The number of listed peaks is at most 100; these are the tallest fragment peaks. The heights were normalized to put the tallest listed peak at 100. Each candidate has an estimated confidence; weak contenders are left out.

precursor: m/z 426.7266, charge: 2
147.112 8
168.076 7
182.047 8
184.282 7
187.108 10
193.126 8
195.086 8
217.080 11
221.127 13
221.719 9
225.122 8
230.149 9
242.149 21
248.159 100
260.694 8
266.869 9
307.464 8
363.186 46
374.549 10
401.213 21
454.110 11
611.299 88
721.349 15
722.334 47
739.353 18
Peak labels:
m/z 147.112: y_1
m/z 217.080: internal DT
m/z 225.122: b_2-NH3
m/z 230.149: y_2-H2O
m/z 242.149: b_2
m/z 248.159: y_2
m/z 363.186: y_3
m/z 611.299: y_5
m/z 721.349: y_6-H2O
m/z 722.334: y_6-NH3
m/z 739.353: y_6
Ranking:
- LQTFDTK - 99%
Mods: none; Molecular formula: C38H61N9O13; Intensity explained: 73%; Backbone bonds with an ion: 5 of 6

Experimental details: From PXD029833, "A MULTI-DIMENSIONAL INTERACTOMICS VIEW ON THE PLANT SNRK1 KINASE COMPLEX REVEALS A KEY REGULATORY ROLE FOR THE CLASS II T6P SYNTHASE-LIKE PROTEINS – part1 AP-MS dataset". Taxon: Arabidopsis thaliana. GSrhino tag affinity purification on IgG magnetic beads from total protein extracts (some with DSP cross-linking or digitonin, or TAP), on-bead or in-solution Trypsin/Lys-C digestion, label-free LC-MS/MS on LTQ Orbitrap Velos or Q Exactive. The peptides come from proteins digested with trypsin.